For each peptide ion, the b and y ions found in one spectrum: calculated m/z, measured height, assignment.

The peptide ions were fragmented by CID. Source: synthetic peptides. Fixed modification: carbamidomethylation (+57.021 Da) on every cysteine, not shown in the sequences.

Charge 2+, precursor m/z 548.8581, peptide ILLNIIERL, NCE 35
227.175	28	b2
288.203	11	y2
340.259	12	b3
379.232	2	y6++
417.246	23	y3
435.774	21	y7++
454.302	22	b4
483.311	100	b8++
492.316	16	y8++
530.330	87	y4
567.386	23	b5
643.414	12	y5
680.471	6	b6
757.457	37	y6
809.513	4	b7
870.541	59	y7
965.614	7	b8
983.625	2	y8

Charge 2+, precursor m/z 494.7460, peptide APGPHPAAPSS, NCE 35
169.097	2	b2
193.082	2	y2
290.135	45	y3
314.664	1	b7++
350.182	2	b8++
361.172	14	y4
382.190	2	y8++
398.709	27	b9++
410.701	2	y9++
432.209	2	y5
442.225	40	b10++
459.227	13	y10++
460.230	30	b5
529.262	22	y6
557.283	1	b6
628.320	28	b7
699.357	100	b8
820.395	4	y9
883.442	7	b10

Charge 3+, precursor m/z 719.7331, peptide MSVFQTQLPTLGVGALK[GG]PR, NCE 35
219.080	2	b2
272.172	44	y2
314.200	4	y4++
318.148	7	b3
349.719	4	y5++
378.230	9	y6++
427.764	7	y7++
456.275	11	y8++
465.217	8	b4
512.817	5	y9++
514.310	69	y3
563.341	2	y10++
593.275	20	b5
611.867	80	y11++
627.394	49	y4
668.409	53	y12++
694.323	11	b6
698.431	31	y5
732.438	12	y13++
755.452	100	y6
782.962	97	y14++
822.381	21	b7
846.991	24	y15++
854.521	14	y7
911.542	47	y8
920.526	36	y16++
935.466	36	b8
943.514	30	b17++
970.060	21	y17++
992.040	2	b18++
1013.576	17	y18++
1024.626	3	y9
1032.518	2	b9
1125.674	1	y10
1133.566	5	b10
1222.727	11	y11
1246.650	5	b11
1303.672	10	b12
1335.811	1	y12
1402.740	2	b13
1530.798	2	b15

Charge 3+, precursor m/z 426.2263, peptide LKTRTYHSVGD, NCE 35
134.045	15	y1
191.066	41	y2
242.186	7	b2
290.135	4	y3
300.695	4	b5++
343.234	2	b3
377.167	6	y4
382.227	43	b6++
389.672	2	y7++
450.756	26	b7++
494.272	52	b8++
514.226	6	y5
518.246	93	y9++
543.806	100	b9++
572.317	67	b10++
582.294	33	y10++

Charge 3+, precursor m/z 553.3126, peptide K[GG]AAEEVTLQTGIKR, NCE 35
175.119	4	y1
237.163	1	y4++
287.687	6	y5++
303.214	5	y2
314.182	14	b2
351.716	7	y6++
385.219	9	b3
408.259	13	y7++
416.298	4	y3
422.214	11	b7++
458.782	30	y8++
473.319	25	y4
478.756	4	b8++
508.317	14	y9++
514.262	10	b4
542.785	4	b9++
572.838	11	y10++
574.367	33	y5
593.309	5	b10++
621.820	1	b11++
637.359	24	y11++
643.305	16	b5
672.878	100	y12++
678.362	1	b12++
702.426	29	y6
708.396	19	y13++
742.373	14	b6
815.510	7	y7
843.421	13	b7
916.557	8	y8
956.505	8	b8
1015.626	1	y9
1084.563	2	b9
1355.717	2	b12

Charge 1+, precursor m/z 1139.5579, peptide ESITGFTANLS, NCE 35
488.235	6	b5
505.262	3	y5
635.304	4	b6
652.330	2	y6
709.352	4	y7
736.351	3	b7
807.388	4	b8
810.399	10	y8
921.431	14	b9
923.483	4	y9
1010.515	2	y10
1034.515	100	b10

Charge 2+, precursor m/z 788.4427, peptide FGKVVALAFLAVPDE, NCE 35
263.087	2	y2
360.140	54	y3
432.261	1	b4
459.209	8	y4
530.246	3	y5
531.329	5	b5
559.342	3	b11++
602.366	5	b6
608.876	2	b12++
643.330	6	y6
657.403	4	b13++
686.398	4	y13++
714.916	11	b14++
715.450	29	b7
861.435	9	y8
933.556	11	b9
974.519	2	y9
1045.556	3	y10
1046.640	11	b10
1117.677	13	b11
1216.745	100	b12

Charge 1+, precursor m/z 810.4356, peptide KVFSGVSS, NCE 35
292.150	3	y3
375.239	5	b3
436.204	4	y5
462.271	9	b4
519.293	9	b5
583.272	17	y6
618.361	100	b6
682.341	5	y7
705.393	46	b7

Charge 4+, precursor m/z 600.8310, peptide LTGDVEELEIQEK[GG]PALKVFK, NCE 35
215.139	4	b2
272.160	1	b3
387.187	1	b4
401.763	3	y7++
434.591	2	y10+++
472.285	7	y11+++
486.256	3	b5
515.300	7	y12+++
552.994	6	y13+++
587.353	9	y9++
615.298	2	b6
634.429	1	y5
639.023	4	y15+++
651.382	16	y10++
672.045	11	y16+++
703.048	1	b18+++
705.466	1	y6
707.924	13	y11++
710.388	3	y17+++
729.395	100	y18+++
744.341	6	b7
752.070	2	b19+++
763.078	38	y19+++
772.446	12	y12++
802.519	4	y7
828.988	4	y13++
857.425	3	b8
893.509	9	y14++
958.030	5	y15++
986.468	6	b9
1007.565	2	y16++

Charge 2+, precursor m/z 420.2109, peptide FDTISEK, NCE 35
147.113	2	y1
263.103	47	b2
276.155	2	y2
346.677	2	y6++
363.187	21	y3
364.150	12	b3
476.271	13	y4
477.234	5	b4
577.319	100	y5
692.346	21	y6
693.309	7	b6

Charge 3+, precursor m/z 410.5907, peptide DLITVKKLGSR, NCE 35
216.632	2	y4++
229.118	11	b2
280.679	2	y5++
319.172	5	y3
342.202	2	b3
344.727	2	y6++
394.261	5	y7++
432.257	4	y4
444.785	33	y8++
456.300	2	b8++
501.327	100	y9++
528.327	2	b10++
560.352	3	y5